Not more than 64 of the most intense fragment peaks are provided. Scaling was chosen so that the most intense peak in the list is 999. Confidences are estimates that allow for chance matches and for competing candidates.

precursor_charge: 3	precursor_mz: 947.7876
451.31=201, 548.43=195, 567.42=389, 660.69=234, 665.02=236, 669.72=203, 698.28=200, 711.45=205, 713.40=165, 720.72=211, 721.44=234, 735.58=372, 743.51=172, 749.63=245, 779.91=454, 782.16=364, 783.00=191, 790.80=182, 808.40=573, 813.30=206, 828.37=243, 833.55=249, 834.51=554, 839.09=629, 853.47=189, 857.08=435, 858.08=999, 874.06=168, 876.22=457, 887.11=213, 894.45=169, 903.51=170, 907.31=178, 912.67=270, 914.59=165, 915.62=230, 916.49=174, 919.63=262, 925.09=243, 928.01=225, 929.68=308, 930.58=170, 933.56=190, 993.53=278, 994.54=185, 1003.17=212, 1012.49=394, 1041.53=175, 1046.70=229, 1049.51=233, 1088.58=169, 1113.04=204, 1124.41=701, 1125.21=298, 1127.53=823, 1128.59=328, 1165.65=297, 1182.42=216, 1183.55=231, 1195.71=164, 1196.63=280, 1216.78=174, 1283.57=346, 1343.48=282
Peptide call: [TMTpro]-YVPGSASMGTTMAGVDPFTGNSAYR, 90%
Chemical formula: C117[13C]7H190N30[15N]2O40S2
Monoisotopic mass: 2840.3434 Da
Precursor mass error: -0.9 ppm
Explained intensity: 29%
Bond coverage: 6 of 24
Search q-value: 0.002
Protein: Phospholipase A-2-activating protein (PLAA, Q9Y263)
Protein positions: 500-524
Species: Homo sapiens
Measured neutral mass: 2840.341 Da
Identified fragments:
451.31=201 [unassigned], 548.43=195 [unassigned], 567.42=389 [b2], 660.69=234 [unassigned], 665.02=236 [unassigned], 669.72=203 [unassigned], 698.28=200 [unassigned], 711.45=205 [unassigned], 713.40=165 [unassigned], 720.72=211 [unassigned], 721.44=234 [b4], 735.58=372 [b12-H2O++], 743.51=172 [y14++], 749.63=245 [unassigned], 779.91=454 [b13++], 782.16=364 [unassigned], 783.00=191 [unassigned], 790.80=182 [unassigned], 808.40=573 [b14++ or b5], 813.30=206 [unassigned], 828.37=243 [unassigned], 833.55=249 [unassigned], 834.51=554 [unassigned], 839.09=629 [unassigned], 853.47=189 [unassigned], 857.08=435 [unassigned], 858.08=999 [b15++], 874.06=168 [unassigned], 876.22=457 [unassigned], 887.11=213 [unassigned], 894.45=169 [unassigned], 903.51=170 [unassigned], 907.31=178 [unassigned], 912.67=270 [unassigned], 914.59=165 [unassigned], 915.62=230 [b16++], 916.49=174 [unassigned], 919.63=262 [unassigned], 925.09=243 [unassigned], 928.01=225 [unassigned], 929.68=308 [unassigned], 930.58=170 [unassigned], 933.56=190 [unassigned], 993.53=278 [unassigned], 994.54=185 [unassigned], 1003.17=212 [unassigned], 1012.49=394 [y9], 1041.53=175 [unassigned], 1046.70=229 [unassigned], 1049.51=233 [unassigned], 1088.58=169 [unassigned], 1113.04=204 [unassigned], 1124.41=701 [unassigned], 1125.21=298 [unassigned], 1127.53=823 [y10], 1128.59=328 [y10 M+1], 1165.65=297 [unassigned], 1182.42=216 [unassigned], 1183.55=231 [unassigned], 1195.71=164 [unassigned], 1196.63=280 [unassigned], 1216.78=174 [unassigned], 1283.57=346 [y12], 1343.48=282 [unassigned]

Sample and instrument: The specimen is from Homo sapiens. The protein sample was treated with trypsin for digestion. Fragmentation: CID; instrument: Orbitrap Eclipse. Fragment tolerance: 0.5 m/z.